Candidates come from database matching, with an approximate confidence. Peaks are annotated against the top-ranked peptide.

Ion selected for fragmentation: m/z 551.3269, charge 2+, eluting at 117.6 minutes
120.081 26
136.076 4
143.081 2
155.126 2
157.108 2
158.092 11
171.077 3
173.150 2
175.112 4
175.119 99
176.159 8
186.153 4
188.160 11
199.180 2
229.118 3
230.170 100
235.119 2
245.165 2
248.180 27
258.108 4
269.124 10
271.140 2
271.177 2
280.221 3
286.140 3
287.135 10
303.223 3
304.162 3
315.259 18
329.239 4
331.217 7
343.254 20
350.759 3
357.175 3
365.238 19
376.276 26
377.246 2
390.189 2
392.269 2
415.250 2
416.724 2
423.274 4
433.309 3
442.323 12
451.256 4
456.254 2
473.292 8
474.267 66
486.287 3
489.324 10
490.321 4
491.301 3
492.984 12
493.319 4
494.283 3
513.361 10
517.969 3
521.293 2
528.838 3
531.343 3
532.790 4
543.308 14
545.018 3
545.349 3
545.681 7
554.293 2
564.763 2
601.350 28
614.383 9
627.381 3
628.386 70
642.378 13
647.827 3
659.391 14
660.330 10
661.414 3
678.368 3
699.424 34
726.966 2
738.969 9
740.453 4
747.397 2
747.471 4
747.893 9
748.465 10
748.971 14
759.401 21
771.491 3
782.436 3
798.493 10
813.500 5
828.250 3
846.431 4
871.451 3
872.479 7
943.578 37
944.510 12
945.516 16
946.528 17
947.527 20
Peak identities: {"175.119": "y1", "304.162": "y2", "474.267": "y4", "660.330": "y6", "759.401": "y7", "343.254": "b1", "442.323": "b2", "513.361": "b3", "628.386": "b4", "699.424": "b5", "798.493": "b6", "157.108": "y1-H2O", "158.092": "y1-NH3", "287.135": "y2-NH3", "456.254": "y4-H2O", "315.259": "a1", "258.108": "int. ADA", "286.140": "int. VAD", "357.175": "int. VADA", "230.170": "whole tag"}
Likeliest peptide: [TMT6plex]-LVADAVER, very high, 99%
Formula: C45[13C]4H85N12[15N]O15
Monoisotopic mass: 1100.6393 Da
Error: -0.0 ppm
Matched intensity: 48%
Backbone bonds with an ion: 7 of 7
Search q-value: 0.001
Stretches of unproven order: none

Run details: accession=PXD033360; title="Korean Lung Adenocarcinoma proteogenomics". Sample organism: Homo sapiens. The sample: material: lung tissue; clinical group: never-smoker lung adenocarcinoma without EGFR or ALK alteration; extract: tryptic peptides, high-pH reversed-phase fraction, global proteome; fraction: 11. The protease used was trypsin. Acquisition: HCD on Q Exactive.